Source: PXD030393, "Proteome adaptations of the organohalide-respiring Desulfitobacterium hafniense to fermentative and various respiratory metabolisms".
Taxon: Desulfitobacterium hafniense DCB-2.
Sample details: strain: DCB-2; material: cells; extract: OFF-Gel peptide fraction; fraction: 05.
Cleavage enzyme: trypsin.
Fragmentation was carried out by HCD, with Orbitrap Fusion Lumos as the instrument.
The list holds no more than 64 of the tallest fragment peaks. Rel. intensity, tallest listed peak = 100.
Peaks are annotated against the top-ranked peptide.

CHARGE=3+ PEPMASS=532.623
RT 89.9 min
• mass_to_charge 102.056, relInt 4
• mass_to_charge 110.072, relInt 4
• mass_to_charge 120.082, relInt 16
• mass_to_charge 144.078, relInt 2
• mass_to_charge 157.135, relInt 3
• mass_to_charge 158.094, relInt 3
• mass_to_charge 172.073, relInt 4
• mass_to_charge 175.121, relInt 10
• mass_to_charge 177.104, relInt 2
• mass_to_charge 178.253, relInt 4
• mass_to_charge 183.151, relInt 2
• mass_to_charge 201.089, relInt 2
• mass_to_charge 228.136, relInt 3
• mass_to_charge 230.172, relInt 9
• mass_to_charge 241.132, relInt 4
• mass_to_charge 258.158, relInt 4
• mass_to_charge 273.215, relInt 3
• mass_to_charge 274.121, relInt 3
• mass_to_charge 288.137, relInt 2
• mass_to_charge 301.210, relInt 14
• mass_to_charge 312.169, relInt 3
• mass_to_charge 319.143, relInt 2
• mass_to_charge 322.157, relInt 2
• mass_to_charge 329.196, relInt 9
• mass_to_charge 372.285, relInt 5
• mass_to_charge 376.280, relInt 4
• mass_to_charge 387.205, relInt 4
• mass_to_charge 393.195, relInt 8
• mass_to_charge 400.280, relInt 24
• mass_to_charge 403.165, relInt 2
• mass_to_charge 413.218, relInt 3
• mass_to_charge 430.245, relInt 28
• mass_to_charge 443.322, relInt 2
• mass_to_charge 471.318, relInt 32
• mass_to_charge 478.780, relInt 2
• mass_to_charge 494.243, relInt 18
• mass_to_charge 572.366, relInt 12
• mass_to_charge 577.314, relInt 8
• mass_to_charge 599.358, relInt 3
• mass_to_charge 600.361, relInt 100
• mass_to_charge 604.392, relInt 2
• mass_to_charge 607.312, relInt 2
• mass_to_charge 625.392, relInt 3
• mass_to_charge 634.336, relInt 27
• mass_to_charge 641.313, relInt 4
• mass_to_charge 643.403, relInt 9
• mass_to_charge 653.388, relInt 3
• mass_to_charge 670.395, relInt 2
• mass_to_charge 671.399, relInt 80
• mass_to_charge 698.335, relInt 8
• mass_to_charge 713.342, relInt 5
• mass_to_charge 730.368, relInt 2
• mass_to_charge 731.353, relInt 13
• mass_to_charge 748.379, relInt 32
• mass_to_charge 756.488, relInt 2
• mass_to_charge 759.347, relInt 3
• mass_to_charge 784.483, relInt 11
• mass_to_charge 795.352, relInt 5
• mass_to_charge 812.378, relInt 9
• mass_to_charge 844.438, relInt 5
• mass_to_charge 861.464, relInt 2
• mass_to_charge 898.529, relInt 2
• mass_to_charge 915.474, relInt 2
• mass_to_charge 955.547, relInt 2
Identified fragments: y(1) = 175.12, y(2) = 322.16, y(3) = 393.20, y(4) = 494.24, y(5) = 641.31, y(6) = 698.34, y(7) = 812.38, b(1) = 301.21, b(2) = 400.28, b(3) = 471.32, b(4) = 600.36, b(5) = 671.40, b(6) = 784.48, b(7) = 898.53, b(8) = 955.55, y(1)-17 = 158.09, y(2)-64 = 258.16, y(3)-64 = 329.20, y(4)-64 = 430.25, y(5)-64 = 577.31, y(6)-64 = 634.34, y(7)-64 = 748.38, y(7)-17 = 795.35, y(8)-64 = 861.46, b(5)-18 = 653.39, a(1) = 273.22, a(2) = 372.29, a(3) = 443.32, a(4) = 572.37, a(5) = 643.40, a(6) = 756.49, internal NG-28 = 144.08, internal NG = 172.07, internal AE = 201.09, internal LN = 228.14, internal NGF = 319.14, immonium E = 102.06, immonium F = 120.08, tag ion = 230.17
Proposed peptide: (+229.16)-AVAEALNGFTAM(+15.99)R
P(correct): 0.99
Modifications: a TMT 6/10/11-plex tag on the N-terminus and oxidation on M12
Chemical formula: C66[13C]4H115N18[15N]O21S
Bond coverage: 12 of 12
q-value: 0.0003
Source protein: YicC family protein (Dhaf_3896, B8FSC4)
Organism: Desulfitobacterium hafniense
Residues whose order the peaks leave open: none